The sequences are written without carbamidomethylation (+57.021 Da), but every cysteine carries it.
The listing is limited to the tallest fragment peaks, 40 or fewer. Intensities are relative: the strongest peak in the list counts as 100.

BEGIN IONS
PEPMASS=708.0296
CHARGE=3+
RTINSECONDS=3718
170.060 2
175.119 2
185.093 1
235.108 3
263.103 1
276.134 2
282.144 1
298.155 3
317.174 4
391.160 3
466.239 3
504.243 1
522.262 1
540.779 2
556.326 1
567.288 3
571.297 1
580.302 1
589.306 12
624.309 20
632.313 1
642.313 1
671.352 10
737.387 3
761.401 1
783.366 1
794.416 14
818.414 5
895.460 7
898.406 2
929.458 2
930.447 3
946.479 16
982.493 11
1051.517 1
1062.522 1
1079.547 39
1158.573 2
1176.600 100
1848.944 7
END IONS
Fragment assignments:
175.119 y1
466.239 y4
567.288 y5
624.309 y6
737.387 y7
794.416 y8
895.460 y9
982.493 y10
1079.547 y11
1176.600 y12
556.326 b5
671.352 b6
818.414 b7
946.479 b8
522.262 b9++
1062.522 y11-NH3
1158.573 y12-H2O
298.155 b2-NH3
929.458 b8-NH3
185.093 int. PS
235.108 int. YA
263.103 int. DF
276.134 int. FQ
282.144 int. PPS
391.160 int. DFQ
504.243 int. IDFQ
Call: WKGAIDFQPPSTGLGTYAGR
How sure: 99%
Mods: none | Chemical formula: C97H144N26O28 | Theoretical neutral mass: 2121.0643 Da | Precursor mass error: +1.2 ppm | Matched intensity: 86% | Cleavages seen: 13 of 19 | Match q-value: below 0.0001 | From protein: Transketolase (SMACR_04018, A0A8S8ZPE7) | Position in protein: 392-411 | Observed mass: 2121.067 Da | Order not shown by the fragments: W1-I5, Y17-G19

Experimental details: Organism: Sordaria macrospora. Recorded for this sample: strain: R19027 (wild type); genotype: wild type; genome: PRJNA391581; material: mycelium; time: 7 days; medium: BMM liquid medium; method: trypsin digestion, pH 8. The proteins were cleaved with trypsin.